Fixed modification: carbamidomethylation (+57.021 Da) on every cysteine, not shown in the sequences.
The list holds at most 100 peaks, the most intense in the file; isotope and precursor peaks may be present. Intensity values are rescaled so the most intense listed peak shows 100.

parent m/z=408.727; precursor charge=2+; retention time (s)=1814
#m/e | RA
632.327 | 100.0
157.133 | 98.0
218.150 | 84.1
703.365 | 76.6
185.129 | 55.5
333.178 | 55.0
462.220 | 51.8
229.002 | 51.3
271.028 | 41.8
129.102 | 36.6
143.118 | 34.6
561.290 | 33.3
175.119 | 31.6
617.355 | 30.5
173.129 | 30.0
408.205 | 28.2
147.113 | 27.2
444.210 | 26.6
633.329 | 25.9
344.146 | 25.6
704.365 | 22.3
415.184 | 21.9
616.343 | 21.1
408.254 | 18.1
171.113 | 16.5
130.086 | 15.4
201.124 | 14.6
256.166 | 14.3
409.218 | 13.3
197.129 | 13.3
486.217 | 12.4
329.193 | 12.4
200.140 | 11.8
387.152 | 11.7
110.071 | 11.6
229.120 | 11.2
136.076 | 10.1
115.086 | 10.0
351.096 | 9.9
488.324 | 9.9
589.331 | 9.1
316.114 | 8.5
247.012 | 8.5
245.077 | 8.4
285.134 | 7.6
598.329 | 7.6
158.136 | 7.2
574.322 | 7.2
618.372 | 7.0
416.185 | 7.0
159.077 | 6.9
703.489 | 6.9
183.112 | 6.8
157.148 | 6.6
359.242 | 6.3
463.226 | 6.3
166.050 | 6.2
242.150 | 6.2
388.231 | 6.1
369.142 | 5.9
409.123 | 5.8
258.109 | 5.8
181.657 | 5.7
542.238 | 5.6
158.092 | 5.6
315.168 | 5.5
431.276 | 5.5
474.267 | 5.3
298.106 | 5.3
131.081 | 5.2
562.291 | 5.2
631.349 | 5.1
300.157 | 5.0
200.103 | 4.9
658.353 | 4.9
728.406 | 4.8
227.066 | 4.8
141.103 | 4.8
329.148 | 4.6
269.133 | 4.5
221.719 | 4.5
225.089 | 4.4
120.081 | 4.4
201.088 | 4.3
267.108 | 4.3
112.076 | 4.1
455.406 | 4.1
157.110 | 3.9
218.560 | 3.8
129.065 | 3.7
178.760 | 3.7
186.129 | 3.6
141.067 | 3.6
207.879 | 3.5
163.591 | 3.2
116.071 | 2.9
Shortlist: {"LAAVEDAK": "firm, 99%"}
PTMs: none
Calculated mass: 815.4389 Da
Explained intensity: 61%
Backbone bonds with an ion: 7 of 7
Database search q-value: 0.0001
Observed mass: 815.439 Da
Assigned peaks: 632.327 -> y6 | 157.133 -> a2 | 218.150 -> y2 | 703.365 -> y7 | 185.129 -> b2 | 333.178 -> y3 | 462.220 -> y4 | 129.102 -> y1-H2O | 143.118 -> int. AV-CO | 561.290 -> y5 | 147.113 -> y1 | 444.210 -> y4-H2O | 633.329 -> y6 isotope | 344.146 -> int. VED | 704.365 -> y7 isotope | 415.184 -> int. AVED | 171.113 -> int. AV | 130.086 -> y1-NH3 | 201.124 -> y2-NH3 | 256.166 -> b3 | 200.140 -> y2-H2O | 229.120 -> int. VE | 316.114 -> int. EDA | 245.077 -> int. ED | 158.136 -> a2 isotope | 416.185 -> int. AVED isotope | 463.226 -> y4 isotope | 242.150 -> int. AAV | 315.168 -> y3-H2O | 298.106 -> int. EDA-H2O | 562.291 -> y5 isotope | 300.157 -> int. AVE | 227.066 -> int. ED-H2O

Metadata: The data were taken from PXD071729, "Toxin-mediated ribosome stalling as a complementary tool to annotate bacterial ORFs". Sample source (organism): Mycobacterium tuberculosis H37Rv. Proteolysis: trypsin. Instrument used: Orbitrap Eclipse.